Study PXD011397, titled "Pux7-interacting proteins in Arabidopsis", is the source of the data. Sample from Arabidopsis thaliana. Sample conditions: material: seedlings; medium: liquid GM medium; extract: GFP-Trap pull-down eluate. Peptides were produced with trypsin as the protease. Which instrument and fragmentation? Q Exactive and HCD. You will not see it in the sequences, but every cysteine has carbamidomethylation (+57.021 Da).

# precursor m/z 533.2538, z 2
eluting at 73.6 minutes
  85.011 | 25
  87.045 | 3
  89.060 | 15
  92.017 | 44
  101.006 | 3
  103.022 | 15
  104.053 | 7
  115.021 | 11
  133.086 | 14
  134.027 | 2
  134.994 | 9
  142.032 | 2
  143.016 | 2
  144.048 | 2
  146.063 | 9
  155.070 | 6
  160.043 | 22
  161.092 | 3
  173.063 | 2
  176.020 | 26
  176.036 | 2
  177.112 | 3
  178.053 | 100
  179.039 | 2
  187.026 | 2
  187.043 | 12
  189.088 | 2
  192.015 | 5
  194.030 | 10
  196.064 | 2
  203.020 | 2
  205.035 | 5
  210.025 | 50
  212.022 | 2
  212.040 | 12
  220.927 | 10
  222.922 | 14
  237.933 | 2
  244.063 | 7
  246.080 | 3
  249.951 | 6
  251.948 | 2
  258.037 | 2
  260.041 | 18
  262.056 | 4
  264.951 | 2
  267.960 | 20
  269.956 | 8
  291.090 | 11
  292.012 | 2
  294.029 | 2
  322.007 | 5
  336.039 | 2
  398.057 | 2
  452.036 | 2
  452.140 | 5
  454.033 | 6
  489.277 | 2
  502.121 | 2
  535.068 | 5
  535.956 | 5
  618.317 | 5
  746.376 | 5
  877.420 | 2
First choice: STMQELNSR
Estimated confidence: probable, 90%
Intensity explained: 4%; Backbone bonds with an ion: 4 of 8; Taxon: Homo sapiens; Residues the ladder does not order: S1-T2, L6-R9
Assignments: 489.28 is y4, 618.32 is y5 +E, 746.38 is y6 +Q, 877.42 is y7 +M, 189.09 is b2 +ST, 161.09 is a2, 104.05 is imm M